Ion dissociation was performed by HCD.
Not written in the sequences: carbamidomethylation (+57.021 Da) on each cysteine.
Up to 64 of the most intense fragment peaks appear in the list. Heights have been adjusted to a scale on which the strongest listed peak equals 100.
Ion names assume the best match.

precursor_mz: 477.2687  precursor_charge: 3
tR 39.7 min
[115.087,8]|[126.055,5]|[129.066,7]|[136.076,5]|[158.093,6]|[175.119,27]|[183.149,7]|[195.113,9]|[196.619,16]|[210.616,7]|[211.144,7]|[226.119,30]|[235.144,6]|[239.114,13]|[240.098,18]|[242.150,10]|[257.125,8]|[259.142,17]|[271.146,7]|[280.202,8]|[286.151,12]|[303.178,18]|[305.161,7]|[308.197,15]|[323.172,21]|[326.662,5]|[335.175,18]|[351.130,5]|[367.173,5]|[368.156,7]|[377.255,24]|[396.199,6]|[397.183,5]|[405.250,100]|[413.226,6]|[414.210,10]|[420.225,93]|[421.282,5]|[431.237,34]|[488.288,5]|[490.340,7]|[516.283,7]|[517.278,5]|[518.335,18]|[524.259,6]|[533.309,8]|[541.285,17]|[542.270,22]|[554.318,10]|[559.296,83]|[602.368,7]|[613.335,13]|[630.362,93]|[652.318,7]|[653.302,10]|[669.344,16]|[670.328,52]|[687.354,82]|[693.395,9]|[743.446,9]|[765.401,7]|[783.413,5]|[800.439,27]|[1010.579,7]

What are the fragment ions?
y1 at 175.119 | y2 at 303.178 | y3 at 431.237 | y4 at 559.296 | y5 at 687.354 | y6 at 800.439 | y8 at 1010.579 | y9^2+ at 554.318 | b2 at 226.119 | b3 at 323.172 | b4 at 420.225 | b5 at 517.278 | b6 at 630.362 | b7 at 743.446 | y1-NH3 at 158.093 | y2-NH3 at 286.151 | y3-H2O at 413.226 | y3-NH3 at 414.210 | y4-H2O at 541.285 | y4-NH3 at 542.270 | y5-NH3 at 670.328 | y6-NH3 at 783.413 | b3-H2O at 305.161 | b6-NH3 at 613.335 | a6 at 602.368 | PL-CO internal at 183.149 | PP internal at 195.113 | PL internal at 211.144 | LQ internal at 242.150 | QQ internal at 257.125 | PPL internal at 308.197 | PPPL internal at 405.250 | PPLL internal at 421.282 | PPPLL internal at 518.335

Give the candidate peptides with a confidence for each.
PQPPPLLQQQQR (firm)

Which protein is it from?
CUGBP Elav-like family member 5 (CELF5, Q8N6W0), residues 383 to 394.

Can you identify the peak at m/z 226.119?
mz=226.119; ion=b2; description=the first 2 residues (PQ), charge 1+